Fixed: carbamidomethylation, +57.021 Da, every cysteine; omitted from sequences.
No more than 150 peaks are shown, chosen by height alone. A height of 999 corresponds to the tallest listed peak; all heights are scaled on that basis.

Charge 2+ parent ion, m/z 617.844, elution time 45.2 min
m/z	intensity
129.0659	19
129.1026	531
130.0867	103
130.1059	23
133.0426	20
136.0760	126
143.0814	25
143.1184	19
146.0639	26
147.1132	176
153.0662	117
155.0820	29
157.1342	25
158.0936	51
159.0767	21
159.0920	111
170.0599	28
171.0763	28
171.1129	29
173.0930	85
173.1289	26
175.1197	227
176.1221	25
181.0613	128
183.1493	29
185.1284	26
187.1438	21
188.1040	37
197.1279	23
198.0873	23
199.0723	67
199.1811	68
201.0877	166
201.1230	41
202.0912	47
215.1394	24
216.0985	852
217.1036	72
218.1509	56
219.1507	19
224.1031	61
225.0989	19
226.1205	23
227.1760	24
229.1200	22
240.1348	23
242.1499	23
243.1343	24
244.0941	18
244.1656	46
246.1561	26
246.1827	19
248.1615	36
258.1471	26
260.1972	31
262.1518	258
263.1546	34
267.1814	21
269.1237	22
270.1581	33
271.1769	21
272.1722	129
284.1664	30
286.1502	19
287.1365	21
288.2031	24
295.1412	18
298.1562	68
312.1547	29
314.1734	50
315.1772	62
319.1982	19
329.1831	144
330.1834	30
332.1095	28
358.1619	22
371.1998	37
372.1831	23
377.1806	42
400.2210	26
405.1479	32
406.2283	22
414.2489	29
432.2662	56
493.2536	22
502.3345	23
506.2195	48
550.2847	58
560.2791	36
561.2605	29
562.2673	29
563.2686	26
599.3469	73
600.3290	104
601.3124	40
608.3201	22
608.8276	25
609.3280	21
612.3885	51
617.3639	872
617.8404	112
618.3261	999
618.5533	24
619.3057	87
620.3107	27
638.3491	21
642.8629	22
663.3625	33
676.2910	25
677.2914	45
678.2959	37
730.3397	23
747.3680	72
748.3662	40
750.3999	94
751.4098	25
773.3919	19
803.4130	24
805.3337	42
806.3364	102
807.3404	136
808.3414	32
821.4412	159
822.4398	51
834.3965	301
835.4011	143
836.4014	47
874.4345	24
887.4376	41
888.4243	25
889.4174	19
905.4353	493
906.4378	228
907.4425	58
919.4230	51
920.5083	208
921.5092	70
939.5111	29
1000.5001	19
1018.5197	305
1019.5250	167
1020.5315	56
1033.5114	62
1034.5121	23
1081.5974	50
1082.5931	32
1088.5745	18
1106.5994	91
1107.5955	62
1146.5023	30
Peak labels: 147.1132 -> y1 +K | 248.1615 -> y2 +T | 319.1982 -> y3 +A | 406.2283 -> y4 +S | 493.2536 -> y5 +S | 550.2847 -> y6 +G | 663.3625 -> y7 +L | 750.3999 -> y8 +S | 821.4412 -> y9 +A | 920.5083 -> y10 +V | 1106.5994 -> y11 +W | 315.1772 -> b2 +KW | 414.2489 -> b3 +V | 1088.5745 -> b11 | 129.1026 -> y1-H2O | 130.0867 -> y1-NH3 | 803.4130 -> y9-H2O | 298.1562 -> b2-NH3 | 608.8276 -> precursor-H2O 2+ | 617.8404 -> precursor 2+ | 159.0920 -> imm(W) | 130.1059 -> y1-H2O 13C | 609.3280 -> precursor-H2O 2+ 13C | 751.4098 -> y8 13C | 822.4398 -> y9 13C | 921.5092 -> y10 13C | 1107.5955 -> y11 13C
Assignment: KWVASLGSSATK (confidence 99%)
Modifications: none
Molecular formula: C55H91N15O17
Theoretical neutral mass: 1233.6717 Da
Explained intensity: 19%
Bond coverage: 11 of 11
Stretches of unproven order: none
Likely co-fragmented peptide: SQIASQLEDSR (2+, m/z 617.31): 175.1197 -> y1 | 216.0985 -> b2 | 262.1518 -> y2 | 329.1831 -> b3 | 377.1806 -> y3 | 400.2210 -> b4 | 506.2195 -> y4 | 619.3057 -> y5 | 747.3680 -> y6 | 834.3965 -> y7 | 905.4353 -> y8 | 1018.5197 -> y9

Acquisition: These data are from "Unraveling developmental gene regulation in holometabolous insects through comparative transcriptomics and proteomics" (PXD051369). The biological source of the sample is Bombyx mori. The sample: material: whole animal; time: pupa, day 3 post-pupation; stage: pupa. Proteins were proteolysed with trypsin. Fragmentation was carried out by HCD, with Orbitrap Exploris 480 as the instrument.